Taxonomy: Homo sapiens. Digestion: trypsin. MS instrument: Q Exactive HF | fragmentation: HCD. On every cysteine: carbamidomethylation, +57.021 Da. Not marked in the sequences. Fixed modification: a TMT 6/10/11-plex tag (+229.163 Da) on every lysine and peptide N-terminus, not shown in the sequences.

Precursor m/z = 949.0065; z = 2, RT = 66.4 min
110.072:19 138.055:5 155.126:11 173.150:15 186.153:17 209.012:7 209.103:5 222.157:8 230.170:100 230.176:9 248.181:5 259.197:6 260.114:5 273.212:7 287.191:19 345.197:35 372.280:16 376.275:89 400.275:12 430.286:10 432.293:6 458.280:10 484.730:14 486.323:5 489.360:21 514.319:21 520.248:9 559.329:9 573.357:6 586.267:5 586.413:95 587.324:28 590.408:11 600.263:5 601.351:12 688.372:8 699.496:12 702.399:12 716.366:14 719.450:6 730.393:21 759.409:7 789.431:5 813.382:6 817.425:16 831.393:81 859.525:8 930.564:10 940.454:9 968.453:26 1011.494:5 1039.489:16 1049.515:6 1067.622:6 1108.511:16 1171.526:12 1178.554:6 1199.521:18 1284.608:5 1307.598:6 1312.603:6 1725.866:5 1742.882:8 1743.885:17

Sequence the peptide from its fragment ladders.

The precursor at m/z 949.0065, charge 2+, has a neutral mass of 1895.998 Da.

Stepping through the y ions from the C-terminus, beginning from water plus a proton (19.018):
y1 376.275: +357.257 = K(+229.16)
y2 489.360: +113.085 = L/I
y3 590.408: +101.048 = T
y4 719.450: +129.042 = E
Mass difference, last y ion to MH+: 1177.56 = a gap of unknown composition

Beginning at a proton (1.007), read the b ions from the N-terminus:
b1 287.191: +286.184 = G with the terminal +229.16
b2 400.275: +113.084 = L/I
b3 514.319: +114.044 = N
b4 601.351: +87.032 = S
b5 730.393: +129.042 = E
b6 817.425: +87.032 = S
b8 1049.515: +232.090 = a gap that fits M + T (order open)
b9 1178.554: +129.039 = E
b10 1307.598: +129.044 = E
Last b -> MH+ - H2O (whole peptide): 571.40 = a gap of unknown composition

Combined: GLNSES<232.090>EETLK. These steps give only the mass of each gap. Read L as L or I.

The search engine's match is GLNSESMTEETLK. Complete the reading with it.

The gap of 232.090 is MT, calculated 232.088.
Its calculated mass is 1895.992 Da, and the precursor gives 1895.998.

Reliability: very strong, 99%
Peak identities: 230.170 tag ion; 259.197 a1; 287.191 b1; 372.280 a2; 376.275 y1; 400.275 b2; 486.323 a3; 489.360 y2; 514.319 b3; 573.357 a4; 590.408 y3; 601.351 b4; 702.399 a5; 719.450 y4; 730.393 b5; 789.431 a6; 817.425 b6; 1049.515 b8; 1178.554 b9; 1307.598 b10